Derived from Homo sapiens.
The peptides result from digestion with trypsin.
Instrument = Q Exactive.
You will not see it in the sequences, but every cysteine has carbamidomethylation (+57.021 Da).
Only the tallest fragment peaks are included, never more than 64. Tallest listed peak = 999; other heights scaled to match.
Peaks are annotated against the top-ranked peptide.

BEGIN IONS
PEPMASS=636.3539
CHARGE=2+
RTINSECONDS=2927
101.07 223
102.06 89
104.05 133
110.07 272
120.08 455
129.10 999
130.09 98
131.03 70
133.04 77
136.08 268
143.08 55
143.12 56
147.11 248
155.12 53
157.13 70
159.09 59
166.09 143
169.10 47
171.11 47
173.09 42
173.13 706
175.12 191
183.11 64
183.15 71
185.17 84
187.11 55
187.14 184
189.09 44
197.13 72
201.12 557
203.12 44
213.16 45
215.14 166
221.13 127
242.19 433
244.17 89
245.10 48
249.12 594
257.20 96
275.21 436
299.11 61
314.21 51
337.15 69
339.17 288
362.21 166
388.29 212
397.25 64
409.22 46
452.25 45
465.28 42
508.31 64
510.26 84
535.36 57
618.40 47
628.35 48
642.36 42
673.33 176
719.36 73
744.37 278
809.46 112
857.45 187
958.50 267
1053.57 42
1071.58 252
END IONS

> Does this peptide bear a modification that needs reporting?
No, none.

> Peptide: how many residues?
11 residues long.

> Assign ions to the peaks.
y1 +R (175.12), y3 +AY (409.22), y4 +T (510.26), y5 +Y (673.33), y6 +A (744.37), y7 +L (857.45), y8 +T (958.50), y9 +L (1071.58), b2 +TV (201.12), b3 +L (314.21), y9-18 (1053.57), b2-18 (183.11), b4-18 (397.25), a2 (173.13), imm(Y) (136.08)

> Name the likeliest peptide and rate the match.
1) TVLTLAYTAYR (99%)

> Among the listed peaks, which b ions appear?
b2 and b3.

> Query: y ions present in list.
y1, y3, y4, y5, y6, y7, y8 and y9.